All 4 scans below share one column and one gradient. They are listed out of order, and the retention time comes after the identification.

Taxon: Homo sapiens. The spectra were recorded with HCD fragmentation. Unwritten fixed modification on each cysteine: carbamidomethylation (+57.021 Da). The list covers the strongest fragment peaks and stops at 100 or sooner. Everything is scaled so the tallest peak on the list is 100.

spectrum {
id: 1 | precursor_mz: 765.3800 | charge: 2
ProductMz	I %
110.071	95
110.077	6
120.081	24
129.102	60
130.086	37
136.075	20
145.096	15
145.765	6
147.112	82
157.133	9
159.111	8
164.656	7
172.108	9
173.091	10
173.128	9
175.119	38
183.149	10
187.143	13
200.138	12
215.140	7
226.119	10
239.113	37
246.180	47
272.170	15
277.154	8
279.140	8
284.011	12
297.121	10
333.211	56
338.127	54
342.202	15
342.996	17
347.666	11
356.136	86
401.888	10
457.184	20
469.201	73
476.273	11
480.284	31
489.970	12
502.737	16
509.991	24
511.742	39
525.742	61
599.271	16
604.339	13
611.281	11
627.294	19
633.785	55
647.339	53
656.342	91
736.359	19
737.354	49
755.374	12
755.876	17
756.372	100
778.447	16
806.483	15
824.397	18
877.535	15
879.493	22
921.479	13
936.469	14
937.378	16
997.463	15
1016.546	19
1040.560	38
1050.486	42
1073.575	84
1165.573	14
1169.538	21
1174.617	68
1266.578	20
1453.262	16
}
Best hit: SMHTGHTANIFSVK
Confidence: 0.99
Interpreted peaks:
147.11  y1
246.18  y2
333.21  y3
480.28  y4
778.45  y7
879.49  y8
1016.55  y9
1073.58  y10
1174.62  y11
656.34  y12++
356.14  b3
457.18  b4
937.38  b9
469.20  b9++
1050.49  b10
525.74  b10++
599.27  b11++
129.10  y1-H2O
130.09  y1-NH3
647.34  y12-H2O++
338.13  b3-H2O
1266.58  b12-H2O
633.79  b12-H2O++
756.37  precursor-H2O++
145.10  int TA-CO
173.09  int TA
239.11  int HT
110.07  imm H
120.08  imm F
Retention time: 44.8 min

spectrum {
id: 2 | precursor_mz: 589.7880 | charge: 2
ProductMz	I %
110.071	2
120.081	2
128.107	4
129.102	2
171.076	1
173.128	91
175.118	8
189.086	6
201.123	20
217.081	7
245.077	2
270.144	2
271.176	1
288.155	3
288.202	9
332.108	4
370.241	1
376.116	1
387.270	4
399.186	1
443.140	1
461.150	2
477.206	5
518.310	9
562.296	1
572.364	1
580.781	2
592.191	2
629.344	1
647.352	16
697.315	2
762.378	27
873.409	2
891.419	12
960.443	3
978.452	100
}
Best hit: SISEDEMVLR
Confidence: 0.99
Interpreted peaks:
175.12  y1
288.20  y2
387.27  y3
518.31  y4
647.35  y5
762.38  y6
891.42  y7
978.45  y8
201.12  b2
288.16  b3
271.18  y2-NH3
370.24  y3-NH3
629.34  y5-H2O
873.41  y7-H2O
960.44  y8-H2O
270.14  b3-H2O
399.19  b4-H2O
173.13  a2
580.78  precursor-H2O++
189.09  int SE-CO
217.08  int SE
245.08  int ED
332.11  int SED
376.12  int DEM
461.15  int SEDE
Retention time: 43.2 min

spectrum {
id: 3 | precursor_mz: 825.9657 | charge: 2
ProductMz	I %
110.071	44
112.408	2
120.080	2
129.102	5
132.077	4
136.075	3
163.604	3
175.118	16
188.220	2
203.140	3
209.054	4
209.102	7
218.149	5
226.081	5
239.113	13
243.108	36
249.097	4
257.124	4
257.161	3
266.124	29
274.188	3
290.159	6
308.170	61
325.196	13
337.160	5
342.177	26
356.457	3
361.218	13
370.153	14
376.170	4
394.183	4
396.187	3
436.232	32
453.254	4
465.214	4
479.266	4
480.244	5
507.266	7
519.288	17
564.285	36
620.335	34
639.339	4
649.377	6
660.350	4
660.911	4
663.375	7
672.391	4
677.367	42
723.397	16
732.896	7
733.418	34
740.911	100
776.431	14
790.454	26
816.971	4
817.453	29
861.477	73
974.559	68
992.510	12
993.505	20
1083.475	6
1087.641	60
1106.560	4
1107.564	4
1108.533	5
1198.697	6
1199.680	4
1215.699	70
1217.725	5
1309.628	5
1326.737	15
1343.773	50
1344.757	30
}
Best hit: VAHQQLIQITSASVR
Confidence: 0.99
Interpreted peaks:
175.12  y1
274.19  y2
361.22  y3
519.29  y5
620.34  y6
733.42  y7
861.48  y8
974.56  y9
1087.64  y10
1215.70  y11
1343.77  y12
672.39  y12++
740.91  y13++
776.43  y14++
308.17  b3
436.23  b4
564.29  b5
677.37  b6
790.45  b7
257.16  y2-NH3
479.27  y9-NH3++
1326.74  y12-NH3
663.38  y12-H2O++
290.16  b3-H2O
660.35  b6-NH3
649.38  a6
817.45  precursor-NH3++
209.10  int AH
257.12  int QQ
266.12  int HQ
337.16  int AHQ
394.18  int HQQ
507.27  int HQQL
110.07  imm H
Retention time: 42.1 min

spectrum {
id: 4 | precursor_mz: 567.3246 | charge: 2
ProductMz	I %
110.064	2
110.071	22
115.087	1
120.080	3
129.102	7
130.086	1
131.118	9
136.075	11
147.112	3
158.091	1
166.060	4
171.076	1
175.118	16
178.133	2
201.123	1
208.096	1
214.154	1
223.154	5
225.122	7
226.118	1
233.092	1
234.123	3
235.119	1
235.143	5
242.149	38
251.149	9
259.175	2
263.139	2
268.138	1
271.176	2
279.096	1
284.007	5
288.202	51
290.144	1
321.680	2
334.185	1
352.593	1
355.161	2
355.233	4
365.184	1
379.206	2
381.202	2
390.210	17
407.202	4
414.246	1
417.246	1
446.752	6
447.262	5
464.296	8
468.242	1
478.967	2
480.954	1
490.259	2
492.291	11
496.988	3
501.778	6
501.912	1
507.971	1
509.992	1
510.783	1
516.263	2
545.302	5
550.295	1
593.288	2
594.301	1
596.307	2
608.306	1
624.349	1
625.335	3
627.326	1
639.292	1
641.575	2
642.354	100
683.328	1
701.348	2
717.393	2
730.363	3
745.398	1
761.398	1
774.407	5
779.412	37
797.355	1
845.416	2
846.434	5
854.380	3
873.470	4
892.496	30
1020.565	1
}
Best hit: LQIHPQELR
Confidence: 0.99
Interpreted peaks:
175.12  y1
288.20  y2
417.25  y3
545.30  y4
642.35  y5
321.68  y5++
779.41  y6
390.21  y6++
892.50  y7
446.75  y7++
510.78  y8++
242.15  b2
355.23  b3
492.29  b4
158.09  y1-NH3
271.18  y2-NH3
624.35  y5-H2O
761.40  y6-H2O
381.20  y6-H2O++
501.78  y8-H2O++
225.12  b2-NH3
214.15  a2
464.30  a4
223.15  int IH-CO
226.12  int PQ
235.12  int HP
251.15  int IH
355.16  int PQE
379.21  int QIH
468.24  int PQEL
110.07  imm H
Retention time: 37.0 min